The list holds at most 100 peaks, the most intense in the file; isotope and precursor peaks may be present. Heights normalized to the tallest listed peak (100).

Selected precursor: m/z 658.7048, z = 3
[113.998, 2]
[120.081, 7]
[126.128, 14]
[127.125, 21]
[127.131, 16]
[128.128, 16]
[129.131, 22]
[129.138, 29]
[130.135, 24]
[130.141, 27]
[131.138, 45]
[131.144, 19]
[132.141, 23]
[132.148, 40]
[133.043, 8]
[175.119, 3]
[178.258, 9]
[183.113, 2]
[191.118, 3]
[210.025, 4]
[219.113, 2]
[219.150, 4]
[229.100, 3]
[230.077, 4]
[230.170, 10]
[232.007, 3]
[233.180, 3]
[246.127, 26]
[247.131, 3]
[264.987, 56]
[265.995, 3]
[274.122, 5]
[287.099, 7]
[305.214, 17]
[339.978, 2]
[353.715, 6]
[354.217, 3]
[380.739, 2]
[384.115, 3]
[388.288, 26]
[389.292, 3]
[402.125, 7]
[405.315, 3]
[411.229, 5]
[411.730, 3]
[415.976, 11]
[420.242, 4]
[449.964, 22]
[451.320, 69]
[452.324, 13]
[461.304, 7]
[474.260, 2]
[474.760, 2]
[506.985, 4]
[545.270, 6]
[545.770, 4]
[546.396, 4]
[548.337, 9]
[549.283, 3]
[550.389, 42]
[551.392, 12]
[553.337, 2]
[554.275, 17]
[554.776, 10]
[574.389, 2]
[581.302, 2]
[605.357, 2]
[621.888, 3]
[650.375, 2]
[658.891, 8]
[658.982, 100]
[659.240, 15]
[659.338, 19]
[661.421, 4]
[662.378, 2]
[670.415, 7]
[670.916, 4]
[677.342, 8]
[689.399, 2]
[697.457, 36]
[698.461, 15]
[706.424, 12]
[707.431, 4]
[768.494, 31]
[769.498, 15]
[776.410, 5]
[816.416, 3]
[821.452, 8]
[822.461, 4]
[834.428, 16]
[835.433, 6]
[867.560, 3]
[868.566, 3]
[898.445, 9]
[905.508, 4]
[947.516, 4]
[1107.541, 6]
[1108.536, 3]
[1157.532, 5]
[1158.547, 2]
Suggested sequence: C(cam)LK(tmtpro)DGGGDVAFVK(tmtpro) (confidence 0.99)
Modified residues: carbamidomethylation on C1, a TMTpro tag on K3 and a TMTpro tag on K13; Elemental formula: C75[13C]14H146N18[15N]4O25S; Calculated mass: 1973.0901 Da; Precursor mass error: +1.2 ppm; Intensity explained: 63%; Residues whose order the peaks leave open: G5-D8
Peak annotations:
y1	451.320
y2	550.389
y3	697.457
y4	768.494
y5	867.560
y12³⁺	605.357
b2	274.122
b3	706.424
b3²⁺	353.715
b4	821.452
b4²⁺	411.229
b8	1107.541
b8²⁺	554.275
b3-NH3	689.399
b8-H2O²⁺	545.270
a2	246.127
internal-AF-CO	191.118
internal-AF	219.113
internal-DGG	230.077
internal-DGGG	287.099
internal-LK(tmtpro)	546.396
internal-K(tmtpro)D	548.337
internal-LK(tmtpro)D	661.421
internal-K(tmtpro)DGG	662.378
imm. F	120.081
imm. C(cam)	133.043
cleaved tag	305.214
reporter	126.128
reporter	127.125
reporter	127.131
reporter	128.128
reporter	129.131
reporter	129.138
reporter	130.135
reporter	130.141
reporter	131.138
reporter	131.144
reporter	132.141
reporter	132.148
a2+i	247.131
b3²⁺+i	354.217
b4²⁺+i	411.730
y1+i	452.324
b8-H2O²⁺+i	545.770
y2+i	551.392
b8²⁺+i	554.776
y3+i	698.461
b3+i	707.431
y4+i	769.498
b4+i	822.461
y5+i	868.566
b8+i	1108.536

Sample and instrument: The biological material was derived from Mus musculus. The sample: material: heart. Protease for the digest: trypsin. Spectra from Orbitrap Fusion Lumos, fragmentation method HCD.